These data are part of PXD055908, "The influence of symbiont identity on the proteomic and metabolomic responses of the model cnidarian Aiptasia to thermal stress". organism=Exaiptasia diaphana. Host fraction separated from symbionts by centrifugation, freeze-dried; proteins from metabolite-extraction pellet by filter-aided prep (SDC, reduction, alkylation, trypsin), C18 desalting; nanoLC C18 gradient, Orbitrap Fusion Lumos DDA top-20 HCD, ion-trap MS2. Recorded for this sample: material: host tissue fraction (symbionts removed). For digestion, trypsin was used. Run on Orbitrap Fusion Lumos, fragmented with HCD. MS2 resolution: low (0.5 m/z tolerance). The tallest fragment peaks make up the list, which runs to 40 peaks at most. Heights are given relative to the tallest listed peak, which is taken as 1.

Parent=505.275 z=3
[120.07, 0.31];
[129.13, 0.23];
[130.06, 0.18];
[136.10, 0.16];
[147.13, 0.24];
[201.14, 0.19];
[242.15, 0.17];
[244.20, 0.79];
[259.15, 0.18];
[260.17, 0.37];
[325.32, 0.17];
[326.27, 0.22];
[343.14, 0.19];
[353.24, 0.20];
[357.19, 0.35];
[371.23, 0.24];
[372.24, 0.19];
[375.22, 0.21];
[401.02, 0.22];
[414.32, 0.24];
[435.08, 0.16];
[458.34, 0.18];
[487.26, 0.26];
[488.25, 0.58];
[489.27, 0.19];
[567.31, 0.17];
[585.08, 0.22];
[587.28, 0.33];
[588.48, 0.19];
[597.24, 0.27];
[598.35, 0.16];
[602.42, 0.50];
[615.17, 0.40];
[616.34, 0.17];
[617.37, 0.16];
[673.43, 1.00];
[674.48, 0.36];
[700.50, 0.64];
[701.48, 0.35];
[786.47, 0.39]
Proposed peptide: EEIQDLLANLDLK [near certain, 99%]
Chemical formula: C66H112N16O24 | Calculated mass: 1512.8035 Da | Matched intensity: 48% | Bond coverage: 9 of 12 | Protein match: EF-hand domain-containing protein (A0A913YRM7) | Residues whose order the peaks leave open: I3-D5
Marked peaks:
129.13	y1-H2O
147.13	y1
242.15	y2-H2O
259.15	b2
260.17	y2
375.22	y3
488.25	y4
489.27	y4 isotope
587.28	a5
597.24	b5-H2O
602.42	y5
615.17	b5
616.34	b5 isotope
673.43	y6
674.48	y6 isotope
786.47	y7